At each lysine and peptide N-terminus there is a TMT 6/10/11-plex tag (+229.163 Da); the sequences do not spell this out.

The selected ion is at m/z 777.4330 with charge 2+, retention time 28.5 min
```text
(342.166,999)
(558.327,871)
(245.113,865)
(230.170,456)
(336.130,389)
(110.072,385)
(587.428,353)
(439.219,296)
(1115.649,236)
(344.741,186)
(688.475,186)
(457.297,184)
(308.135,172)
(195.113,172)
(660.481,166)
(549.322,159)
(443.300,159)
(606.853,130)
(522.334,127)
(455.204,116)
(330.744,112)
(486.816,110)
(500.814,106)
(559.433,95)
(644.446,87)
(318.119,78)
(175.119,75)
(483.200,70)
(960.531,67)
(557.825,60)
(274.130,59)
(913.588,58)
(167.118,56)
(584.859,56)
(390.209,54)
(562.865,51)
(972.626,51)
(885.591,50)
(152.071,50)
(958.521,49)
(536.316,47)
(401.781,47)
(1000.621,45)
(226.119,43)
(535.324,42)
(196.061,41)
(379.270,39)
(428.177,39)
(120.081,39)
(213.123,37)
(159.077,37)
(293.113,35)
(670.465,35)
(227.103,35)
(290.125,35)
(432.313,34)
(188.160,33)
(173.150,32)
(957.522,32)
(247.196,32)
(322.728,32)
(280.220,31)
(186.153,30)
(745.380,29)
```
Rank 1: KTPQSDPPPE
Estimated confidence: 0.99
Mods: only the fixed ones; Chemical formula: C63[13C]8H114N14[15N]2O22; Precursor error: +0.8 ppm; Intensity explained: 62%; Cleavages seen: 7 of 9; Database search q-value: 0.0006; Protein's organism: Pisum sativum; Cleavage: one end was not made by the enzyme; Order taken from the database: P3-Q4, P9-E10
Peaks accounted for: 167.12 (PP-CO internal); 195.11 (PP internal); 226.12 (PQ internal); 227.10 (y2-H2O); 230.17 (cleaved tag); 245.11 (y2); 342.17 (y3); 428.18 (PQSD internal); 439.22 (y4); 500.81 (b5^2); 549.32 (b6-H2O^2); 558.33 (b6^2); 559.43 (a1); 587.43 (b1); 606.85 (b7^2); 660.48 (a2); 670.47 (b2-H2O); 688.48 (b2); 885.59 (a4); 913.59 (b4); 972.63 (a5); 1000.62 (b5); 1115.65 (b6)

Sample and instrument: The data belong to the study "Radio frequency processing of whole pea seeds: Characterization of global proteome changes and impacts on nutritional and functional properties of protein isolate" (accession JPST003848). The specimen is from Lathyrus oleraceus subsp. oleraceus. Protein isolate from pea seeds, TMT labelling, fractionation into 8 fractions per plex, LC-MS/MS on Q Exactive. Sample details: material: seed protein isolate. The peptides come from proteins digested with trypsin. Acquisition details: instrument Q Exactive, fragmentation HCD.